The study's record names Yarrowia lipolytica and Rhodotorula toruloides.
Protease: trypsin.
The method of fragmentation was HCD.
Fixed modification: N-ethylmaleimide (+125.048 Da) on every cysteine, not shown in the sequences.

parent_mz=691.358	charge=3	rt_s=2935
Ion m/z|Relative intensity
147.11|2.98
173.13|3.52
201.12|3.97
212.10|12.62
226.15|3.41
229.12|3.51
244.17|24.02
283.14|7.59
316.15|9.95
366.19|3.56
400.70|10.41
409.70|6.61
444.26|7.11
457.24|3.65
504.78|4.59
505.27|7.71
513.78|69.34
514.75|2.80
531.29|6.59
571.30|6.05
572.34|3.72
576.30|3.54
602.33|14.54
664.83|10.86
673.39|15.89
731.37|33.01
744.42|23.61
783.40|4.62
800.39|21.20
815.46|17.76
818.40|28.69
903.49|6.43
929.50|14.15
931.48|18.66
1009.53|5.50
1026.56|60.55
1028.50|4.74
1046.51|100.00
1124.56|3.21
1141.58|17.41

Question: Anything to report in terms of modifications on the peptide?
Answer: The answer is no.

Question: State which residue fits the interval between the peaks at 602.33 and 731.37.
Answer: They sit 129.04 apart, and that matches glutamate (E) (residue mass 129.04).

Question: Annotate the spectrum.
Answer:
  1046.51 b10
  513.78 y10++
  1026.56 y10
  731.37 b7
  818.40 b8
  244.17 y2
  744.42 y7
  800.39 b8-H2O
  931.48 b9
  815.46 y8
  1141.58 y11
  673.39 y6
  602.33 b6
  929.50 y9
  212.10 internal PN
  664.83 b13++
  400.70 b8-H2O++
  316.15 internal SLD
  505.27 y10-NH3++
  283.14 internal PNA
  409.70 b8++
  531.29 b5
  903.49 a9
  571.30 y11++
  1009.53 y10-NH3
  1028.50 b10-H2O
  504.78 y10-H2O++
  201.12 internal SL
  572.34 y5
  457.24 b9-H2O++
  366.19 b7++
  173.13 internal SL-CO
  229.12 internal LD
  226.15 y2-H2O
  1124.56 y11-NH3
  147.11 y1
  514.75 b10-H2O++

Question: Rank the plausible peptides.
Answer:
  RTSVSAESLDPNAATQSLPK - 99%